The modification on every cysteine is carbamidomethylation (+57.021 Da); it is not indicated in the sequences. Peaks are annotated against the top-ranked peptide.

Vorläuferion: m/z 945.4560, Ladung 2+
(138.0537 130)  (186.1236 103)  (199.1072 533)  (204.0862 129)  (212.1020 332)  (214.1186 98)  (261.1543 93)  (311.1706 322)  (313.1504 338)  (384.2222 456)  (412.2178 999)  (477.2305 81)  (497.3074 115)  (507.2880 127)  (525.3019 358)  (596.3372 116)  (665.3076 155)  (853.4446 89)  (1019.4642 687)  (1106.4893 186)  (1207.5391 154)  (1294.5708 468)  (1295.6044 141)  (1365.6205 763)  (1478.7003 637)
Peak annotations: internal-NV-CO = 186.1236, b2+ = 199.1072, internal-PN = 212.1020, internal-NV = 214.1186, y2+ = 261.1543, internal-PNV = 311.1706, b3+ = 313.1504, a4+ = 384.2222, b4+ = 412.2178, y4+ = 477.2305, a5+ = 497.3074, b5-H2O+ = 507.2880, b5+ = 525.3019, b6+ = 596.3372, y6+ = 665.3076, b9-H2O+ = 853.4446, y9+ = 1019.4642, y10+ = 1106.4893, y11+ = 1207.5391, y12+ = 1294.5708, b13-NH3+ = 1295.6044, y13+ = 1365.6205, y14+ = 1478.7003
Possible peptides:
1. TPNVIASTSPQESTTDNK [99%]
Modified residues: none; Formula: C77H128N22O33; Precursor mass error: -2.1 ppm; Cleavages seen: 11 of 17; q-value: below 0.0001

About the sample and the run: The sample under study is from Trichoplax sp. H2. The protease here was trypsin. Peptides were fragmented with HCD and the spectra were recorded on Q Exactive.